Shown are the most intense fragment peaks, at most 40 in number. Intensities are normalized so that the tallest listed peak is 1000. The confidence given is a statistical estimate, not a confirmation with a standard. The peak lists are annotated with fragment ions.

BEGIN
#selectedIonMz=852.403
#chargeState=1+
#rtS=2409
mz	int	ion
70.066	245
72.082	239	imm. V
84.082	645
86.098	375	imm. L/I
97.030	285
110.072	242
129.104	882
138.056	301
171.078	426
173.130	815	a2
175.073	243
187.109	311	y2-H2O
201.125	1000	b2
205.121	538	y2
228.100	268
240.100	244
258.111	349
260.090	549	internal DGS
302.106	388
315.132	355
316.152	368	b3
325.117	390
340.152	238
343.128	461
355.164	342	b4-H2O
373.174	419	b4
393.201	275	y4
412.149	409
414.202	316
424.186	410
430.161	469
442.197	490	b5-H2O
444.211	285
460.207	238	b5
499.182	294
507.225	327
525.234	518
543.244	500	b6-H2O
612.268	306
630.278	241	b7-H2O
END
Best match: SLDGSTSSV (confidence 99%)
Cleavages seen: 5 of 8
Organism: Homo sapiens
Order taken from the database: S1-L2, T6-S7, S8-V9

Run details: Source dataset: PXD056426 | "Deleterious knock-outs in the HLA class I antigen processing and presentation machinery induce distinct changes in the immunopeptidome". Organism: Homo sapiens. Conditions of this sample: strain: HAP1; material: cultured cells; extract: HLA class I immunopeptides (W6/32 immunoprecipitation). Proteolytic digestion was not part of the sample preparation. Run on Q Exactive HF, fragmented with HCD.